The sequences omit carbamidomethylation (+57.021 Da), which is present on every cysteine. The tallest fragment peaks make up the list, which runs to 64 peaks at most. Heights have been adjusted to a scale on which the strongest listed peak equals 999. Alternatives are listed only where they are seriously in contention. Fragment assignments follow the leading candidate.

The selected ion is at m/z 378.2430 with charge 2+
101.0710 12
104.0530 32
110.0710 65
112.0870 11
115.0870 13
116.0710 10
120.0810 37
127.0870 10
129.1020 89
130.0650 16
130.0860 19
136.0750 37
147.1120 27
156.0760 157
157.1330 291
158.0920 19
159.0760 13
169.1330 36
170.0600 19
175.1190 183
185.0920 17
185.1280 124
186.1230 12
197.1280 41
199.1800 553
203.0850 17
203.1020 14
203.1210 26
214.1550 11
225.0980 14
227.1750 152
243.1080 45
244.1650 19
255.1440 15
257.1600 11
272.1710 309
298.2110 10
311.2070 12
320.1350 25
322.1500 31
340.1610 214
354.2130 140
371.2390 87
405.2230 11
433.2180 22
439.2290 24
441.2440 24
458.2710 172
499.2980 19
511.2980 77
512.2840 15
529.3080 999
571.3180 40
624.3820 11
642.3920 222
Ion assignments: 175.1190 y1, 371.2390 y3, 458.2710 y4, 529.3080 y5, 642.3920 y6, 227.1750 b2, 298.2110 b3, 158.0920 y1-NH3, 257.1600 y2-NH3, 354.2130 y3-NH3, 441.2440 y4-NH3, 511.2980 y5-H2O, 512.2840 y5-NH3, 624.3820 y6-H2O, 199.1800 a2, 157.1330 int(LA-CO), 159.0760 int(AS), 169.1330 int(PV-CO), 185.0920 int(SP), 185.1280 int(LA), 197.1280 int(PV), 112.0870 R-NH3 immonium
Candidate sequences: {"LLASPVR": "99%"}
Modified residues: none | Formula: C34H62N10O9 | Theoretical neutral mass: 754.4701 Da | Error: +1.7 ppm | Bond coverage: 5 of 6 | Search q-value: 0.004 | From protein: Alpha-2-macroglobulin (A2M, Q7SIH1) | Residues: 704-710 | Precursor neutral mass: 754.471 Da | Order not shown by the fragments: P5-V6

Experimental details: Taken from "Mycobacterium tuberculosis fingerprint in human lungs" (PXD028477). Organisms in this study: Homo sapiens and Mycobacterium tuberculosis H37Rv. The protein sample was treated with trypsin for digestion. MS used: Q Exactive HF-X.